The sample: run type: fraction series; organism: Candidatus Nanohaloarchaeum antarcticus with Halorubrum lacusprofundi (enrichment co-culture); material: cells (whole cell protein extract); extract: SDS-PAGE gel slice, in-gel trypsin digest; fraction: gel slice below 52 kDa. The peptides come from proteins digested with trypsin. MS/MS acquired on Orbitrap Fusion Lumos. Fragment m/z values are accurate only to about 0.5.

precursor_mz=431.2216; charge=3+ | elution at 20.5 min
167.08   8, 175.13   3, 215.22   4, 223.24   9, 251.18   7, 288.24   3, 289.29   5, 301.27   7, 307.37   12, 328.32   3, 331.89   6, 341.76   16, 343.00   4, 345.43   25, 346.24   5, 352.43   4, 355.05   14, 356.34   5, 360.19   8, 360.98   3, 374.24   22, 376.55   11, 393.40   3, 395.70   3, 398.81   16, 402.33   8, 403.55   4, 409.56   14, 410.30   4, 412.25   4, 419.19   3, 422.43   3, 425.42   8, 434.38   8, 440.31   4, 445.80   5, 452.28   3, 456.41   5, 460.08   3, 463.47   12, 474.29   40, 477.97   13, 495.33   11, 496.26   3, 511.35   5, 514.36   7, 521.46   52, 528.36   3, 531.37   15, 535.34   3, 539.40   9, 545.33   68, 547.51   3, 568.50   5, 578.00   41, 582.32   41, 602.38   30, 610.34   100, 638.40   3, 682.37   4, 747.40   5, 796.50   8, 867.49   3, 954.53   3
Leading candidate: HASEK(cam)HAAAAGGK, probability 65%; (cam)-HASEKHAAAAGGK, probability 10%; HASE(cam)KHAAAAGGK, probability 5%
The peaks do not settle the modification site.
Measured neutral mass: 1290.643 Da
Annotated peaks for the leading candidate: 341.76 -> y8^2, 374.24 -> b6^2, 409.56 -> b7^2, 434.38 -> y9^2, 474.29 -> y6, 545.33 -> y7, 578.00 -> y12^2, 582.32 -> a5, 610.34 -> b5, 682.37 -> y8, 747.40 -> b6, 867.49 -> y9